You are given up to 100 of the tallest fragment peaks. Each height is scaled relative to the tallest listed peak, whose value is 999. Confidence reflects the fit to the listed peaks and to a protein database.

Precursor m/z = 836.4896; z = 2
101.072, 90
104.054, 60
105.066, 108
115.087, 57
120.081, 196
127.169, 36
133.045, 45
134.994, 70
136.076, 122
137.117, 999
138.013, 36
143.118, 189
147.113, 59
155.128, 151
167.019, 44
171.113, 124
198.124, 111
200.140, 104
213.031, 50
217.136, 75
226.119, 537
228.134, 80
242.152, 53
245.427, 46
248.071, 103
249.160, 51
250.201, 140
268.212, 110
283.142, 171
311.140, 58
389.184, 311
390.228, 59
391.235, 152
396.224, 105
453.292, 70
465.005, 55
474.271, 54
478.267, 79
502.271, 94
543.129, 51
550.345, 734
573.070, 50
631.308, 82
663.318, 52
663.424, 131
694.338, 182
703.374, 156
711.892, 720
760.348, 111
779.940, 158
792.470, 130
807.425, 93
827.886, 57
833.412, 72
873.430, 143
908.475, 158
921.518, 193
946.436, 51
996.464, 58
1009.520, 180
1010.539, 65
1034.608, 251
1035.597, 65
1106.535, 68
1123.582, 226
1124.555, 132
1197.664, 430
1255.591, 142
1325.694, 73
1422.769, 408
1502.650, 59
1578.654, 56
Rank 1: LK(+8)PQYLEELPGQLK(+8) (confidence 0.99)
PTMs: a heavy SILAC label on K2 and a heavy SILAC label on K14
Molecular formula: C65[13C]12H126N14[15N]4O22
Error: +4.1 ppm
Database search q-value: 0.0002
Source protein: Glutathione S-transferase Mu 3 (GSTM3, P21266)
Protein positions: 127-140
Matched peaks: 155.128 -> y1 | 268.212 -> y2 | 453.292 -> y4 | 550.345 -> y5 | 663.424 -> y6 | 792.470 -> y7 | 921.518 -> y8 | 1034.608 -> y9 | 1197.664 -> y10 | 1422.769 -> y12 | 711.892 -> y12 2+ | 779.940 -> y13 2+ | 250.201 -> b2 | 137.117 -> y1-H2O | 703.374 -> y12-NH3 2+ | 283.142 -> internal PGQ | 389.184 -> internal PQY | 396.224 -> internal LPGQ | 502.271 -> internal PQYL | 631.308 -> internal PQYLE | 760.348 -> internal PQYLEE | 101.072 -> imm Q | 136.076 -> imm Y

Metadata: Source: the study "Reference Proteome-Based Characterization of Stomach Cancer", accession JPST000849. The sample comes from Homo sapiens. Experimental condition: strain: SNU-16; material: cells; health: stomach cancer; fraction: fraction 6. The proteins were cleaved with trypsin. MS instrument: Q Exactive | fragmentation: HCD.